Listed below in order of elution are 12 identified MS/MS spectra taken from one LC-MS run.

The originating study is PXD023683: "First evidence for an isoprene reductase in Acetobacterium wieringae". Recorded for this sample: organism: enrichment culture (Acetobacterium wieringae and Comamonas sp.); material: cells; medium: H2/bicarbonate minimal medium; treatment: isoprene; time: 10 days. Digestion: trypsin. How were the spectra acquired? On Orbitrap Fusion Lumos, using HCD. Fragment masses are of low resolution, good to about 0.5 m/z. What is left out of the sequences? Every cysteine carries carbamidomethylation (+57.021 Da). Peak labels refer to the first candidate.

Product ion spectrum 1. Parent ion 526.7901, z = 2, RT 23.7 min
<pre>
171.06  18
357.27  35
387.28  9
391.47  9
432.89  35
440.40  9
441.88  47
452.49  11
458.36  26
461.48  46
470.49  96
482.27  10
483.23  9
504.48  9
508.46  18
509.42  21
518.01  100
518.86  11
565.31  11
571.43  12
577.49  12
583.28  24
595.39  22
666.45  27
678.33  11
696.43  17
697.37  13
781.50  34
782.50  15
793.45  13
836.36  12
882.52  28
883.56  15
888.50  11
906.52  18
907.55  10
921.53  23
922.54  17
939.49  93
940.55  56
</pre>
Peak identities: 357.27 y_3 +PIK | 458.36 y_4 +T | 666.45 y_6 +AH | 781.50 y_7 +D | 391.47 y_7²⁺ | 882.52 y_8 +T | 441.88 y_8²⁺ | 939.49 y_9 +G | 470.49 y_9²⁺ | 171.06 b_2 +IG | 387.28 b_4 +TD | 696.43 b_7 +AHT | 793.45 b_8 +P | 906.52 b_9 +I | 432.89 y_8-H2O²⁺ | 921.53 y_9-H2O | 461.48 y_9-H2O²⁺ | 678.33 b_7-H2O | 888.50 b_9-H2O | 440.40 y_4-H2O or b_5-H2O | 595.39 y_5 or b_6 | 518.01 precursor-H2O²⁺ | 782.50 y_7 iso1 | 883.56 y_8 iso1 | 907.55 b_9 iso1 | 940.55 y_9 iso1
ID: IGTDAHTPIK (99%)
Backbone bonds with an ion: 8 of 9

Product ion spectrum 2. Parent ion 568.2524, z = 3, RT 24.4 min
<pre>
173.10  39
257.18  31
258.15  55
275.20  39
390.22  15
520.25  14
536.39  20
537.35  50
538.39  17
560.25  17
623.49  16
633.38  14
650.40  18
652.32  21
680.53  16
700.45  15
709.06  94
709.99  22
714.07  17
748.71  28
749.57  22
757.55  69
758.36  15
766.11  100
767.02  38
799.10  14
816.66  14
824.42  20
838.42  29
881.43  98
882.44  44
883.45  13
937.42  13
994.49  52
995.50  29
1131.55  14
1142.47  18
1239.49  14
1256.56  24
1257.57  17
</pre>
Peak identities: 275.20 y_2 +QK | 390.22 y_3 +D | 537.35 y_4 +F | 652.32 y_5 +D | 824.42 y_7 +GD | 881.43 y_8 +G | 994.49 y_9 +L | 1131.55 y_10 +H | 623.49 y_11²⁺ +N | 680.53 y_12²⁺ +N | 709.06 y_13²⁺ +G | 766.11 y_14²⁺ +N | 816.66 y_15²⁺ +T | 173.10 b_2 +AT | 257.18 y_2-H2O | 258.15 y_2-NH3 | 520.25 y_4-NH3 | 538.39 y_4 iso1 | 882.44 y_8 iso1 | 995.50 y_9 iso1
ID: ATNGNNHLGGDDFDQK (99%)
Backbone bonds with an ion: 13 of 15

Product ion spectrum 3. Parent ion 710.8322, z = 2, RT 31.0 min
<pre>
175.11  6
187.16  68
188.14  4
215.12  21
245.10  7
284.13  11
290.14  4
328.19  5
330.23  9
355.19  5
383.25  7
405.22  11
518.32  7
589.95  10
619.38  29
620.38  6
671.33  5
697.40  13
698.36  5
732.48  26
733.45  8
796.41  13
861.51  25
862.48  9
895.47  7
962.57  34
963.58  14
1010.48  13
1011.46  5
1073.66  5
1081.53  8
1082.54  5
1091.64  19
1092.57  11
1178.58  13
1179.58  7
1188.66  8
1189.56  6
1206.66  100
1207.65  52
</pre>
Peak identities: 175.11 y_1 +R | 290.14 y_2 +D | 405.22 y_3 +D | 697.40 y_5 +YE | 796.41 y_6 +V | 895.47 y_7 +V | 1010.48 y_8 +D | 1081.53 y_9 +A | 1178.58 y_10 +P | 589.95 y_10²⁺ | 215.12 a_2 | 383.25 a_4 | 698.36 y_5 iso1 | 1011.46 y_8 iso1 | 1082.54 y_9 iso1 | 1179.58 y_10 iso1
ID: EIPADVVYEDDR (90%)
Backbone bonds with an ion: 9 of 11

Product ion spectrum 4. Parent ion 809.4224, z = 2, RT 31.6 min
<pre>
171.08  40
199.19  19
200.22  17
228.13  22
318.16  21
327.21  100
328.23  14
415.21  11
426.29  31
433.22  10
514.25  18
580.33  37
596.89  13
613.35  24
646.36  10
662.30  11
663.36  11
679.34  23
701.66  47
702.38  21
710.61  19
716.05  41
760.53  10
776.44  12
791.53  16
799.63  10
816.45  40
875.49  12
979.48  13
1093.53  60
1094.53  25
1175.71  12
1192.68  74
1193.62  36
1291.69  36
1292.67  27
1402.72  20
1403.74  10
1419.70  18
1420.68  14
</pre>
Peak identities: 318.16 y_3 +GNK | 433.22 y_4 +D | 580.33 y_5 +F | 679.34 y_6 +V | 816.45 y_7 +H | 979.48 y_8 +Y | 1093.53 y_9 +N | 1192.68 y_10 +V | 596.89 y_10²⁺ | 1291.69 y_11 +V | 646.36 y_11²⁺ | 1419.70 y_12 +Q | 710.61 y_12²⁺ | 199.19 b_2 +VV | 327.21 b_3 +Q | 426.29 b_4 +V | 415.21 y_4-H2O | 662.30 y_6-NH3 | 1402.72 y_12-NH3 | 171.08 a_2 | 1094.53 y_9 iso1 | 1193.62 y_10 iso1 | 1292.67 y_11 iso1 | 1403.74 y_12-NH3 iso1 | 1420.68 y_12 iso1
ID: VVQVVNYHVFDGNK (99%)
Backbone bonds with an ion: 10 of 13

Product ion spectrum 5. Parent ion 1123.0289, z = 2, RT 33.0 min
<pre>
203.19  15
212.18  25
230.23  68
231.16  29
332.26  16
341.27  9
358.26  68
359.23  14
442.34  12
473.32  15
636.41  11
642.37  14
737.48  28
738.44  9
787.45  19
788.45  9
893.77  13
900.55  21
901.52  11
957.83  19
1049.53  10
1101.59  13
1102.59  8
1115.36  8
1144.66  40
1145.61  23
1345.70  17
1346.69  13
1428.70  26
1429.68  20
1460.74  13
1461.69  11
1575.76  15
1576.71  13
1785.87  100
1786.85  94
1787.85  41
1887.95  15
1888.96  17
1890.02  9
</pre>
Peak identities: 358.26 y_3 +PNK | 473.32 y_4 +D | 636.41 y_5 +Y | 737.48 y_6 +T | 1144.66 y_9 +PFY | 1460.74 y_12 +DSN | 1575.76 y_13 +D | 1785.87 y_15 +PI | 893.77 y_15²⁺ | 957.83 y_16²⁺ +K | 332.26 b_3 +VMT | 1101.59 b_10 | 1887.95 b_16 | 341.27 y_3-NH3 | 442.34 b_4-H2O | 203.19 a_2 | 900.55 b_8 or y_7 | 1345.70 y_11 or b_12 | 359.23 y_3 iso1 | 738.44 y_6 iso1 | 1102.59 b_10 iso1 | 1145.61 y_9 iso1 | 1461.69 y_12 iso1 | 1576.71 y_13 iso1 | 1786.85 y_15 iso1 | 1888.96 b_16 iso1
ID: VMTKPIDDSNPFYTYDPNK (99%)
Backbone bonds with an ion: 9 of 18

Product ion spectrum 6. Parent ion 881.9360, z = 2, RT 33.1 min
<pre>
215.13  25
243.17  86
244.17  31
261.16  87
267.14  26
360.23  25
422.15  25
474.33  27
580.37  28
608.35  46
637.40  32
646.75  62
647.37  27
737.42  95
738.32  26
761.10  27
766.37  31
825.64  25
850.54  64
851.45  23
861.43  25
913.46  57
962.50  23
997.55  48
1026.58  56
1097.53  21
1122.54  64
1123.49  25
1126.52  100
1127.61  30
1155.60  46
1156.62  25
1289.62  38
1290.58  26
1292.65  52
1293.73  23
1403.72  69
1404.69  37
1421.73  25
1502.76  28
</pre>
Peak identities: 261.16 y_2 +NK | 360.23 y_3 +V | 474.33 y_4 +N | 637.40 y_5 +Y | 766.37 y_6 +E | 913.46 y_7 +F | 1026.58 y_8 +L | 1155.60 y_9 +E | 1292.65 y_10 +H | 646.75 y_10²⁺ | 1421.73 y_11 +E | 761.10 y_12²⁺ +V | 825.64 y_13²⁺ +E | 243.17 b_2 +IE | 608.35 b_5 +VEH | 737.42 b_6 +E | 850.54 b_7 +L | 997.55 b_8 +F | 1126.52 b_9 +E | 1289.62 b_10 +Y | 1403.72 b_11 +N | 1502.76 b_12 +V | 215.13 a_2 | 580.37 a_5 | 738.32 b_6 iso1 | 851.45 b_7 iso1 | 1127.61 b_9 iso1 | 1156.62 y_9 iso1 | 1290.58 b_10 iso1 | 1293.73 y_10 iso1 | 1404.69 b_11 iso1
ID: IEVEHELFEYNVNK (99%)
Backbone bonds with an ion: 12 of 13

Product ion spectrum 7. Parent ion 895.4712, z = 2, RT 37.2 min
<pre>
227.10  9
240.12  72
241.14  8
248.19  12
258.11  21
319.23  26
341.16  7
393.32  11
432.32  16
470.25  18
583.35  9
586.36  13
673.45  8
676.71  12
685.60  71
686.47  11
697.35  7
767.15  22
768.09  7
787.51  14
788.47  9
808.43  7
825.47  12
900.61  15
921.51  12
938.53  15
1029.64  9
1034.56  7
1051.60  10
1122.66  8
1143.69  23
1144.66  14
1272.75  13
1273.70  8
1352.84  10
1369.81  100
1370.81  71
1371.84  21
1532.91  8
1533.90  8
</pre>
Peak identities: 248.19 y_2 +TK | 319.23 y_3 +A | 432.32 y_4 +I | 673.45 y_6 +QL | 787.51 y_7 +N | 900.61 y_8 +L | 1029.64 y_9 +E | 1143.69 y_10 +N | 1272.75 y_11 +E | 1369.81 y_12 +P | 685.60 y_12²⁺ | 1532.91 y_13 +Y | 767.15 y_13²⁺ | 258.11 b_3 +ASV | 1352.84 y_12-NH3 | 240.12 b_3-H2O | 393.32 a_4 | 1144.66 y_10 iso1 | 1273.70 y_11 iso1 | 1370.81 y_12 iso1 | 1533.90 y_13 iso1
ID: ASVYPENELNQLIATK (99%)
Backbone bonds with an ion: 11 of 15

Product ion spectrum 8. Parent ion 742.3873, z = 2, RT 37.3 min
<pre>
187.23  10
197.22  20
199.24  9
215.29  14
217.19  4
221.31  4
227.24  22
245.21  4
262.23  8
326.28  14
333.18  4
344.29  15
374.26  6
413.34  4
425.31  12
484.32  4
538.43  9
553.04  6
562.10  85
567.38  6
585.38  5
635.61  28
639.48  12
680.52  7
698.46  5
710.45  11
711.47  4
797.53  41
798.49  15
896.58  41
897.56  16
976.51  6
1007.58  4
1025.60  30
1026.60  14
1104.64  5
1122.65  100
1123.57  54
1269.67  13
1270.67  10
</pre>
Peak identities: 262.23 y_2 +DK | 425.31 y_3 +Y | 538.43 y_4 +L | 639.48 y_5 +T | 710.45 y_6 +A | 797.53 y_7 +S | 896.58 y_8 +V | 1025.60 y_9 +E | 1122.65 y_10 +P | 562.10 y_10²⁺ | 1269.67 y_11 +F | 635.61 y_11²⁺ | 215.29 b_2 +LT | 245.21 y_2-NH3 | 1007.58 y_9-H2O | 1104.64 y_10-H2O | 553.04 y_10-H2O²⁺ | 197.22 b_2-H2O | 344.29 b_3-H2O | 187.23 a_2 | 711.47 y_6 iso1 | 798.49 y_7 iso1 | 897.56 y_8 iso1 | 1026.60 y_9 iso1 | 1123.57 y_10 iso1 | 1270.67 y_11 iso1
ID: LTFPEVSATLYDK (99%)
Backbone bonds with an ion: 10 of 12

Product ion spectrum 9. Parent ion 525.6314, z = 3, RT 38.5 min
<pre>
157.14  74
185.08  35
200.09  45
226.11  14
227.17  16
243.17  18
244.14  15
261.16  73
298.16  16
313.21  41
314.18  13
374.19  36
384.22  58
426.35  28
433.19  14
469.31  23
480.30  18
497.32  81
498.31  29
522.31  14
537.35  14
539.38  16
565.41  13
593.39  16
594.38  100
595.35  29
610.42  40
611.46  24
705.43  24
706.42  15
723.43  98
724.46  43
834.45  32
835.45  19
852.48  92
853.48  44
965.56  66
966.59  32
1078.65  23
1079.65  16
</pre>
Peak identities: 261.16 y_2 +NK | 374.19 y_3 +I | 537.35 y_4 +Y | 594.38 y_5 +G | 965.56 y_8 +LEE | 1078.65 y_9 +L | 185.08 b_2 +AI | 384.22 b_4 +AQ | 497.32 b_5 +I | 610.42 b_6 +L | 243.17 y_2-H2O | 480.30 b_5-NH3 | 593.39 b_6-NH3 | 157.14 a_2 | 469.31 a_5 | 705.43 y_6-H2O or b_7-H2O | 723.43 y_6 or b_7 | 852.48 y_7 or b_8 | 498.31 b_5 iso1 | 595.35 y_5 iso1 | 966.59 y_8 iso1 | 1079.65 y_9 iso1
ID: AIAQILLEEGYINK (99%)
Backbone bonds with an ion: 8 of 13

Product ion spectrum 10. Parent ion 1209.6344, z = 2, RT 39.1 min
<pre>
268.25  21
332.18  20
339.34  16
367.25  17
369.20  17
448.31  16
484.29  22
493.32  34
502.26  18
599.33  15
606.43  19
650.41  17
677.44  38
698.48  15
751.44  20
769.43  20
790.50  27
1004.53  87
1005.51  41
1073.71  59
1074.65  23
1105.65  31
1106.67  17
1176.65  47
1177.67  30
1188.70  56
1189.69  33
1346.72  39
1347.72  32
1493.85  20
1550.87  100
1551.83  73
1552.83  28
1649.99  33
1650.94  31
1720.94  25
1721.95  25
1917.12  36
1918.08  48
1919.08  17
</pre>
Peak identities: 448.31 y_4 | 650.41 y_6 +AM | 1004.53 y_9 +PEQ | 1105.65 y_10 +T | 1176.65 y_11 +A | 1346.72 y_13 +GI | 1493.85 y_14 +F | 1550.87 y_15 +G | 1649.99 y_16 +V | 1720.94 y_17 +A | 1917.12 y_19 +PV | 502.26 b_5 | 599.33 b_6 +P | 698.48 b_7 +V | 769.43 b_8 +A | 484.29 b_5-H2O | 751.44 b_8-H2O | 1005.51 y_9 iso1 | 1106.67 y_10 iso1 | 1177.67 y_11 iso1 | 1347.72 y_13 iso1 | 1551.83 y_15 iso1 | 1650.94 y_16 iso1 | 1721.95 y_17 iso1 | 1918.08 y_19 iso1
ID: AVTETPVAVGFGIATPEQAMTISK (99%)
Backbone bonds with an ion: 12 of 23

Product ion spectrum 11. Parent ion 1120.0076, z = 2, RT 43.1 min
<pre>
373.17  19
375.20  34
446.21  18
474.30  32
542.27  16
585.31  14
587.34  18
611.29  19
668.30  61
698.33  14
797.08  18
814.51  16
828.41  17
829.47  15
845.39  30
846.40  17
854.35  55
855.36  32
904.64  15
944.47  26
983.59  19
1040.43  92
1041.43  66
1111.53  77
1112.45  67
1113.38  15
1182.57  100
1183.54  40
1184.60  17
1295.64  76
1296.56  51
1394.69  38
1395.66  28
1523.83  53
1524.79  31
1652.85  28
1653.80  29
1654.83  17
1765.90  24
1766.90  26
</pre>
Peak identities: 611.29 y_5 | 668.30 y_6 +G | 854.35 y_8 +GE | 983.59 y_9 +E | 1040.43 y_10 +G | 1111.53 y_11 +A | 1182.57 y_12 +A | 1295.64 y_13 +L | 1394.69 y_14 +V | 1523.83 y_15 +E | 1652.85 y_16 +E | 1765.90 y_17 +L | 375.20 b_4 | 474.30 b_5 +V | 587.34 b_6 +L | 845.39 b_8 +EE | 944.47 b_9 +V | 373.17 y_3-H2O | 698.33 b_7-H2O | 828.41 b_8-NH3 | 446.21 a_5 | 846.40 b_8 iso1 | 855.36 y_8 iso1 | 1041.43 y_10 iso1 | 1112.45 y_11 iso1 | 1183.54 y_12 iso1 | 1296.56 y_13 iso1 | 1395.66 y_14 iso1 | 1524.79 y_15 iso1 | 1653.80 y_16 iso1 | 1766.90 y_17 iso1
ID: AGMDVLEEVLAAGEGEGGYEDK (99%)
Backbone bonds with an ion: 13 of 21

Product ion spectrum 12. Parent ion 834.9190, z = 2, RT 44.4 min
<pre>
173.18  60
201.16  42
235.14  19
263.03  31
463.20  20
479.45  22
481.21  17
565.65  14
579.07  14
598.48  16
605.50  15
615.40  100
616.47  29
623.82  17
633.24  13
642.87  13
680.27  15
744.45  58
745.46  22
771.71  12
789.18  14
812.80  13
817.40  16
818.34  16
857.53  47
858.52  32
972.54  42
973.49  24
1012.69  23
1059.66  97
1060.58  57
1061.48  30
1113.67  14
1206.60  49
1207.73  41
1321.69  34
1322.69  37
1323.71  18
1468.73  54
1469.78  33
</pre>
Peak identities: 615.40 y_5 | 744.45 y_6 +E | 857.53 y_7 +I | 972.54 y_8 +D | 1059.66 y_9 +S | 1206.60 y_10 +F | 1321.69 y_11 +D | 1468.73 y_12 +F | 201.16 b_2 +SI | 463.20 b_4 +FD | 173.18 a_2 | 616.47 y_5 iso1 | 745.46 y_6 iso1 | 858.52 y_7 iso1 | 973.49 y_8 iso1 | 1060.58 y_9 iso1 | 1207.73 y_10 iso1 | 1469.78 y_12 iso1
ID: SIFDFSDIEPMLVR (99%)
Backbone bonds with an ion: 8 of 13